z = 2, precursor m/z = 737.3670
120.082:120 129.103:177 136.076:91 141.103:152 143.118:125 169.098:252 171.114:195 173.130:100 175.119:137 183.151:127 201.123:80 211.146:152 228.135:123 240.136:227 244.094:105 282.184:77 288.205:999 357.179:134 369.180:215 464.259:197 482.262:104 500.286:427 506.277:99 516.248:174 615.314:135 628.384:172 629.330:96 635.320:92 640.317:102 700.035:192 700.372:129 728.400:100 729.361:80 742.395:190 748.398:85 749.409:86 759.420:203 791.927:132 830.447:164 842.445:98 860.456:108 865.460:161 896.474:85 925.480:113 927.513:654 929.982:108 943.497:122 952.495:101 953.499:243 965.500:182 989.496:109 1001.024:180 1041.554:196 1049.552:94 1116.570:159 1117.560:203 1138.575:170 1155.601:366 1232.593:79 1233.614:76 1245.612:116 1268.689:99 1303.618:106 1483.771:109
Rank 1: VAADGAEALDWVEK
P(correct): 90%
Other contenders: none in contention
Mods: none; Monoisotopic mass: 1472.7147 Da; Error: +3.2 ppm; Bond coverage: 5 of 13; Protein: Stage 0 sporulation protein A homolog (DEACI_0177, A0A8S0XCW3); Measured neutral mass: 1472.719 Da; Order not shown by the fragments: V1-A2, G5-A6, A8-K14
Labelled peaks:
ion	m/z
y10	1117.560
b2	171.114
y1-H2O	129.103
b4	357.179
a2	143.118
y8	989.496
y7	860.456
y12	1303.618
y7-H2O	842.445
y11	1232.593
Probably mixed in: IPAAEFVNTINNPAMKPDIR, 3+, precursor 737.73. Ions: y1 175.119, b2 211.146, b3 282.184, y2 288.205, b5 482.262, y4 500.286, y5 628.384, b6 629.330, b7 728.400, y6 759.420, y8 927.513, b9 943.497, y9 1041.554, y10 1155.601, y11 1268.689, y13 1483.771

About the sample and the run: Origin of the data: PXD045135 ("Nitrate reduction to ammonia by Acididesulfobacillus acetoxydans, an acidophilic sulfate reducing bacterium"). The sample is from Acididesulfobacillus acetoxydans. Sample conditions: strain: DSM 29876; material: cells; medium: anoxic basal medium with glycerol and yeast extract; time: mid-exponential phase; treatment: nitrate as electron acceptor (20 mM nitrate). Proteolytic enzyme: trypsin. These are HCD spectra acquired on Orbitrap Exploris 480.